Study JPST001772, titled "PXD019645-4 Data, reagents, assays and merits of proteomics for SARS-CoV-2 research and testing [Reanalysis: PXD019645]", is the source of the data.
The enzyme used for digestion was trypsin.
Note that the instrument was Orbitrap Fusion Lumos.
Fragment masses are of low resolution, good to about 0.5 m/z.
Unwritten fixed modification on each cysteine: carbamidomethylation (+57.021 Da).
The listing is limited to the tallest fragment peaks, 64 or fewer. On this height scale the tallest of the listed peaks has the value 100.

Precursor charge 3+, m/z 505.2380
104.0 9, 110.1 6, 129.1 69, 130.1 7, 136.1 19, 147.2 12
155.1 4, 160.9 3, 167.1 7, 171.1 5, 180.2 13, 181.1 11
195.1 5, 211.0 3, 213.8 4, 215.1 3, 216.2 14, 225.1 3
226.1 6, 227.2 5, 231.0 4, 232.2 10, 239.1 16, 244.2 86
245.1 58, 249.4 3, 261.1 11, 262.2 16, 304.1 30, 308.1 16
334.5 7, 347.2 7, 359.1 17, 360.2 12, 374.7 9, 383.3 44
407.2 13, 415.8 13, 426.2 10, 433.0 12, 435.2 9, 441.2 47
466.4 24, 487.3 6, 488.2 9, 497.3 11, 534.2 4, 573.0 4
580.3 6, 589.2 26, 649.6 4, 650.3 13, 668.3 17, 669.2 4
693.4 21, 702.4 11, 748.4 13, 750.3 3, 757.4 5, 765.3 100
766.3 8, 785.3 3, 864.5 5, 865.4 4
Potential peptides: {"SKMDGMVPGNHQGR": "98%"}
Mods: none | Intensity explained: 29% | Bonds covered: 8 of 13 | Observed mass: 1512.692 Da | Order not shown by the fragments: S1-K2, D4-M6, G9-N10, G13-R14
Assigned peaks:
mz,ion
232.2,y2
360.2,y3
497.3,y4
668.3,y6
765.3,y7
383.3,y7^2+
864.5,y8
433.0,y8^2+
216.2,b2
347.2,b3
215.1,y2-NH3
748.4,y7-NH3
104.0,imm. M
110.1,imm. H
669.2,y6 isotope
766.3,y7 isotope